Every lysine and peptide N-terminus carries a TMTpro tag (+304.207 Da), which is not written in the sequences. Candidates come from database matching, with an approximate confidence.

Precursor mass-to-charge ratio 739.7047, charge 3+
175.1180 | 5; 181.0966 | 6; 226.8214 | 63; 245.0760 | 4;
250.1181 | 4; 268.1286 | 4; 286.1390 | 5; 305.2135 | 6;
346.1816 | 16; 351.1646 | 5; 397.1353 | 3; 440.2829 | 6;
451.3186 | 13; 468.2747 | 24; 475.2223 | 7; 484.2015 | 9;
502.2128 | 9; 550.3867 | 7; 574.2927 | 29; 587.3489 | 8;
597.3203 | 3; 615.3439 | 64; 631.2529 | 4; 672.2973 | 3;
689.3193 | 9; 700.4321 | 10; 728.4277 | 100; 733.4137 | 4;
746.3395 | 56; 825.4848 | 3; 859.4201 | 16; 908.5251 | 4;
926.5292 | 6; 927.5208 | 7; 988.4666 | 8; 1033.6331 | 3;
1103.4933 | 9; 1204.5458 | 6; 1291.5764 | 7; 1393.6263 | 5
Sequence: YFLPTSTDELGDVEGNR - secure
Mass error: +0.0 ppm; Bond coverage: 15 of 16; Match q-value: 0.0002; Protein's organism: Bdellovibrio bacteriovorus
Peak annotations: 175.1180 y1, 245.0760 internal-DE, 268.1286 internal-PTS-H2O, 286.1390 internal-PTS, 305.2135 whole tag, 346.1816 y3, 440.2829 a1, 468.2747 b1, 475.2223 y4, 502.2128 internal-PTSTD, 574.2927 y5, 587.3489 a2, 615.3439 b2, 631.2529 internal-PTSTDE, 672.2973 y6-NH3, 689.3193 y6, 700.4321 a3, 728.4277 b3, 746.3395 y7, 825.4848 b4, 859.4201 y8, 908.5251 b5-H2O, 926.5292 b5, 988.4666 y9, 1103.4933 y10, 1204.5458 y11, 1291.5764 y12

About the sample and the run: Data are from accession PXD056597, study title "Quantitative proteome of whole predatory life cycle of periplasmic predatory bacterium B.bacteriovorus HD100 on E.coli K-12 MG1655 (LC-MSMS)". The origin of the sample is Bdellovibrio bacteriovorus HD100. Sample conditions: strain: HD100 and K-12 MG1655; material: cell pellet; genotype: wild type; medium: Ca/HEPES buffer. Protease used: trypsin. Recorded on Orbitrap Fusion Lumos.